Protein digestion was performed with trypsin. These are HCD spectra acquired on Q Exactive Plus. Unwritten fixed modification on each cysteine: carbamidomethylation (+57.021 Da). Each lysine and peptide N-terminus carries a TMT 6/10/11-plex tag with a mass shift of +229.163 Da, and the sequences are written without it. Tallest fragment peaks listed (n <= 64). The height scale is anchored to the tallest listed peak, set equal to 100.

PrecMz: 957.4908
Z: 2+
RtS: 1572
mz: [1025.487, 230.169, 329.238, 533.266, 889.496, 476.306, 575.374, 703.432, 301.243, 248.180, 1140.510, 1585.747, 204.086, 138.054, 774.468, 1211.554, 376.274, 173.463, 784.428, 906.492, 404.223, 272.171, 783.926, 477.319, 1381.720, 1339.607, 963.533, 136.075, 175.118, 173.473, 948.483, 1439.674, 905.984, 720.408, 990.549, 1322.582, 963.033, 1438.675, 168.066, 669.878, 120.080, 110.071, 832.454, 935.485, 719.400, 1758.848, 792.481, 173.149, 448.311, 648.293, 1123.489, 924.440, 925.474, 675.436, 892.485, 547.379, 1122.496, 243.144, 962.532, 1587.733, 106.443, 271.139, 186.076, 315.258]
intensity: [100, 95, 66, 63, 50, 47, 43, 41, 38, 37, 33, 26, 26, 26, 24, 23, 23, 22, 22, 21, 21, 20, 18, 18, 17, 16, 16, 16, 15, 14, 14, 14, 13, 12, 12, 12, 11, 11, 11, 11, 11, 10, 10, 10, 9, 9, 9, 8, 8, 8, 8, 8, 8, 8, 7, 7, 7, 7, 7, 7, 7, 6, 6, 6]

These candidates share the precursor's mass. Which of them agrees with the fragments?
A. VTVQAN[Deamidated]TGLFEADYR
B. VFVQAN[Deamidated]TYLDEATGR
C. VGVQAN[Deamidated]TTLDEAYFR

Option B.

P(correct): 0.99
Peak labels:
1025.487  y9
230.169  cleaved tag
329.238  b1
533.266  y5
889.496  b6
476.306  b2
575.374  b3
703.432  b4
301.243  a1
1140.510  y10
1585.747  y14
774.468  b5
1211.554  y11
404.223  y4
1381.720  b10
1339.607  y12
136.075  imm. Y
175.118  y1
948.483  precursor-H2O²⁺
1439.674  y13 iso1
990.549  b7
1322.582  y12-NH3
1438.675  y13
120.080  imm. F
448.311  a2
648.293  y6
1123.489  y10-NH3
924.440  y8
675.436  a4
547.379  a3
1122.496  y10-H2O